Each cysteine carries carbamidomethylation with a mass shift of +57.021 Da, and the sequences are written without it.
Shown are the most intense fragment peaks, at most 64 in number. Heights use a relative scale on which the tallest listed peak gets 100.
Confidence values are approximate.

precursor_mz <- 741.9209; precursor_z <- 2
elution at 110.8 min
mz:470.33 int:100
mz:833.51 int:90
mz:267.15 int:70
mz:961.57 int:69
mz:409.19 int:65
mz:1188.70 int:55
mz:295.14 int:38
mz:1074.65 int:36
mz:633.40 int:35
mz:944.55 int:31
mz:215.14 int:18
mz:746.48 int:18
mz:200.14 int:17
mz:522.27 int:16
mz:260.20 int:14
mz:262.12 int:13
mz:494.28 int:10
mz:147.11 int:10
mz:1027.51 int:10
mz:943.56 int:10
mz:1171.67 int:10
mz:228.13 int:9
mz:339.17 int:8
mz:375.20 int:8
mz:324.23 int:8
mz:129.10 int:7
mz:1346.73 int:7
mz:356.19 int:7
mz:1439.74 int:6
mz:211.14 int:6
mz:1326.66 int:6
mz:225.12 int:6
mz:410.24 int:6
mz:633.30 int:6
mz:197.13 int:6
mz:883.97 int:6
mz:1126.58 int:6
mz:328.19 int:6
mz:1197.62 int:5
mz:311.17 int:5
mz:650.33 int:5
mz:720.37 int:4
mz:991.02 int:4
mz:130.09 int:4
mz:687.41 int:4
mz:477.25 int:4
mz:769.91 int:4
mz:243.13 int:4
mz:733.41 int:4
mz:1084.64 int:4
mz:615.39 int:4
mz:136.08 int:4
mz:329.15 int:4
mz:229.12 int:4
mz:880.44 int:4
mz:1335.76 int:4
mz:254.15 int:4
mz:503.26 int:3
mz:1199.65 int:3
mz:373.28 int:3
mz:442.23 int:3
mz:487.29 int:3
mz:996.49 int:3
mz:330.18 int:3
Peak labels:
147.11	y1 +K
260.20	y2 +L
373.28	y3 +L
470.33	y4 +P
633.40	y5 +Y
746.48	y6 +L
833.51	y7 +S
961.57	y8 +Q
1074.65	y9 +L
1188.70	y10 +N
1335.76	y11 +F
295.14	b2 +FF
409.19	b3 +N
522.27	b4 +L
650.33	b5 +Q
129.10	y1-H2O
130.09	y1-NH3
943.56	y8-H2O
944.55	y8-NH3
1171.67	y10-NH3
633.30	b5-NH3
996.49	b8-NH3
267.15	a2
494.28	a4
733.41	precursor-NH3^2
200.14	int. NL-CO
211.14	int. PL
228.13	int. NL
262.12	int. FN
324.23	int. PLL
356.19	int. NLQ
375.20	int. FNL
487.29	int. LYPL
503.26	int. FNLQ
136.08	immonium Y
Proposed peptide: FFNLQSLYPLLK, probability 99%
Theoretical neutral mass: 1481.8282 Da
Matched intensity: 83%
Protein match: Carbohydrate sulfotransferase 4 (CHST4, Q8NCG5)
Position in protein: 181-192
Protein's organism: Homo sapiens
Precursor neutral mass: 1481.827 Da
Stretches of unproven order: none

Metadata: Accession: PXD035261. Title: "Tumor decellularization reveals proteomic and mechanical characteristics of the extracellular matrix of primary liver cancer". Sample source (organism): Homo sapiens. Enzymatic digestion was performed using trypsin. Measured on Orbitrap Fusion Lumos (HCD).